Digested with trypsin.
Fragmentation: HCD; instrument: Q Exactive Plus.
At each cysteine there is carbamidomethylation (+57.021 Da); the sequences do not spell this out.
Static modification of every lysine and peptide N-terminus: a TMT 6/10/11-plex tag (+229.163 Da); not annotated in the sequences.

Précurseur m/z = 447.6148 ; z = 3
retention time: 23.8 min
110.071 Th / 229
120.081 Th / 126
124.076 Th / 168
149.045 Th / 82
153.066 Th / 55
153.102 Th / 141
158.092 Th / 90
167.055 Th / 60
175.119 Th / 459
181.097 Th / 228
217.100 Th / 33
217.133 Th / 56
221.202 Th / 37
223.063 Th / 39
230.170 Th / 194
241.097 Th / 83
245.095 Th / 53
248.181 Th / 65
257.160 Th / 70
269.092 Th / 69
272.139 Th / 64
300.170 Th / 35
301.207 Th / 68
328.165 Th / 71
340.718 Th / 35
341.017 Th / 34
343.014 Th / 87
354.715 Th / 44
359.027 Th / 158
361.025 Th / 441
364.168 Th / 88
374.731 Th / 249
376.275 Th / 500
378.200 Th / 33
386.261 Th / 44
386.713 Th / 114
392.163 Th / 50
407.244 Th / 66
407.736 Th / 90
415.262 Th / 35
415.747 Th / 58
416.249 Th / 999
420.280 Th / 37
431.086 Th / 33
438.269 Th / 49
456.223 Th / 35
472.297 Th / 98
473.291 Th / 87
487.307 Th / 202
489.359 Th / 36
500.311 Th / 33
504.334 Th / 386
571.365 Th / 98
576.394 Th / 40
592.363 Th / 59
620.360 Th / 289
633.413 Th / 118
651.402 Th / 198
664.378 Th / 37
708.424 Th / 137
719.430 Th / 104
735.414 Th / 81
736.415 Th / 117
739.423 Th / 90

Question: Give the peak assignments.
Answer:
376.28: y1 +K
489.36: y2 +I
576.39: y3 +S
633.41: y4 +G
472.30: b2 +IE
571.37: b3 +V
708.42: b4 +H
354.72: b4²⁺
110.07: Imm-H
230.17: whole tag

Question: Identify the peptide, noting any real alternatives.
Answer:
* IEVHGSIK - 99%

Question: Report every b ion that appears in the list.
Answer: b2, b3 and b4.

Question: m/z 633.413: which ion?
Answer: mz=633.413; ion=y4; description=the last 4 residues (GSIK), charge 1+

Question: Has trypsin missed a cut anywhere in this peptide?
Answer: No site was missed.